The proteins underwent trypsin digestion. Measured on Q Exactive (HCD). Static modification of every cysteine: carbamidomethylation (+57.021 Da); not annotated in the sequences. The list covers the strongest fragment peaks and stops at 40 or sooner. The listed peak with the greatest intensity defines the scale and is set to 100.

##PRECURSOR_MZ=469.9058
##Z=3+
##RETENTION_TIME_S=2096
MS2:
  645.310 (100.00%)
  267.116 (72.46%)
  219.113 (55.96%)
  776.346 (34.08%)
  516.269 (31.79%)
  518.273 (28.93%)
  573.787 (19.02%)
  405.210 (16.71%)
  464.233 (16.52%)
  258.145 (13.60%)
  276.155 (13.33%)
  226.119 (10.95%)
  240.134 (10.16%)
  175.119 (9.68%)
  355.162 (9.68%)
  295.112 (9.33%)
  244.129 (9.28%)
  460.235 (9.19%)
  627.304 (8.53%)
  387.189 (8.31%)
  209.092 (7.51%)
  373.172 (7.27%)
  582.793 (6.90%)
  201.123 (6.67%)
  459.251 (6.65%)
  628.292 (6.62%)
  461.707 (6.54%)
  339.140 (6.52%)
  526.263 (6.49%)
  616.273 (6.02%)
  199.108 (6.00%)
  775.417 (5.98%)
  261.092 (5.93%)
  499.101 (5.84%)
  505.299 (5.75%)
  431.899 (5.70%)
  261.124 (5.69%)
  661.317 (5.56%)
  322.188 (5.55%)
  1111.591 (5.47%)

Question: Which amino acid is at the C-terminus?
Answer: K = lysine.

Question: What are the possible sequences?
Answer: DKEPYKELEEK (prob. 0.99)

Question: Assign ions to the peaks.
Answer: 226.119 -> b2-H2O, 244.129 -> b2, 258.145 -> y2-H2O, 276.155 -> y2, 355.162 -> b3-H2O, 373.172 -> b3, 387.189 -> y3-H2O, 464.233 -> parent-NH3 3+, 573.787 -> y9-H2O 2+, 582.793 -> y9 2+, 775.417 -> y6

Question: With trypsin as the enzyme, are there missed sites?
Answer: Missed sites: 2, after K2 and K6.

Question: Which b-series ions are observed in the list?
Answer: b2 and b3.